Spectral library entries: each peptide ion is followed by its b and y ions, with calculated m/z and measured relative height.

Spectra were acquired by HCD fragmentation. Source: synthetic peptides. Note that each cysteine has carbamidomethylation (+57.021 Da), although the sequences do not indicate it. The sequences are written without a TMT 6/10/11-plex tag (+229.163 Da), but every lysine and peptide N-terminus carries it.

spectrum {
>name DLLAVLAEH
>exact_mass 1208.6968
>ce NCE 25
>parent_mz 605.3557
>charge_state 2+
m/z & I(rel) & annotation \\
156.077 & 100 & y1 \\
285.119 & 28 & y2 \\
345.197 & 3 & b1 \\
356.156 & 22 & y3 \\
469.241 & 11 & y4 \\
568.309 & 5 & y5 \\
571.365 & 7 & b3 \\
642.402 & 18 & b4 \\
741.471 & 45 & b5 \\
752.430 & 2 & y7 \\
854.555 & 31 & b6 \\
925.592 & 32 & b7 \\
1054.635 & 73 & b8 \\
}

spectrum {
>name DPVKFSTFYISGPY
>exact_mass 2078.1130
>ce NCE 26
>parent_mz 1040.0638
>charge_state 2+
m/z & I(rel) & annotation \\
279.134 & 39 & y2 \\
336.155 & 12 & y3 \\
345.197 & 38 & b1 \\
423.187 & 11 & y4 \\
536.271 & 7 & y5 \\
541.318 & 3 & b3 \\
617.366 & 4 & b7^2 \\
690.900 & 17 & b8^2 \\
699.335 & 5 & y6 \\
772.432 & 61 & b9^2 \\
828.974 & 100 & b10^2 \\
846.403 & 1 & y7 \\
867.969 & 1 & y13^2 \\
872.490 & 64 & b11^2 \\
898.576 & 3 & b4 \\
901.000 & 50 & b12^2 \\
949.527 & 4 & b13^2 \\
1045.645 & 3 & b5 \\
1132.677 & 1 & b6 \\
1233.724 & 1 & b7 \\
1380.793 & 2 & b8 \\
1543.856 & 1 & b9 \\
}

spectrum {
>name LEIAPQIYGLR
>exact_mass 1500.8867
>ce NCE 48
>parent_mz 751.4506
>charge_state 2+
m/z & I(rel) & annotation \\
175.119 & 57 & y1 \\
288.203 & 5 & y2 \\
343.254 & 48 & b1 \\
345.224 & 10 & y3 \\
472.297 & 100 & b2 \\
508.288 & 9 & y4 \\
585.381 & 44 & b3 \\
621.372 & 5 & y5 \\
656.418 & 56 & b4 \\
749.430 & 1 & y6 \\
753.471 & 2 & b5 \\
846.483 & 9 & y7 \\
881.529 & 11 & b6 \\
917.520 & 5 & y8 \\
1030.604 & 6 & y9 \\
1159.647 & 3 & y10 \\
}

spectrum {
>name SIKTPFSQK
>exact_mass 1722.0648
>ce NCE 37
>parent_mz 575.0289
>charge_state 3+
m/z & I(rel) & annotation \\
317.202 & 57 & b1 \\
376.276 & 85 & y1 \\
394.276 & 55 & b3^2 \\
418.247 & 11 & y5^2 \\
430.286 & 34 & b2 \\
444.800 & 99 & b4^2 \\
493.326 & 3 & b5^2 \\
504.334 & 37 & y2 \\
566.860 & 34 & b6^2 \\
591.366 & 89 & y3 \\
610.376 & 19 & b7^2 \\
647.400 & 27 & y7^2 \\
674.405 & 20 & b8^2 \\
703.942 & 11 & y8^2 \\
738.435 & 26 & y4 \\
787.544 & 13 & b3 \\
835.488 & 100 & y5 \\
888.592 & 12 & b4 \\
936.535 & 24 & y6 \\
1219.745 & 4 & b7 \\
}

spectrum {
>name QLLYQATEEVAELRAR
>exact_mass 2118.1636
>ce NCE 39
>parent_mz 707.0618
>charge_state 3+
m/z & I(rel) & annotation \\
175.119 & 43 & y1 \\
246.156 & 11 & y2 \\
258.174 & 32 & y4^2 \\
358.229 & 42 & b1 \\
407.748 & 26 & y7^2 \\
471.313 & 54 & b2 \\
515.341 & 10 & y4 \\
536.791 & 10 & y9^2 \\
584.397 & 100 & b3 \\
587.315 & 10 & y10^2 \\
622.833 & 9 & y11^2 \\
644.384 & 9 & y5 \\
686.863 & 6 & y12^2 \\
747.460 & 56 & b4 \\
768.394 & 20 & y13^2 \\
814.489 & 10 & y7 \\
824.936 & 10 & y14^2 \\
875.519 & 32 & b5 \\
881.478 & 18 & y15^2 \\
937.515 & 12 & b14^2 \\
943.532 & 10 & y8 \\
946.556 & 20 & b6 \\
973.033 & 9 & b15^2 \\
1047.604 & 5 & b7 \\
1072.575 & 5 & y9 \\
1173.622 & 6 & y10 \\
1244.659 & 6 & y11 \\
1305.689 & 6 & b9 \\
}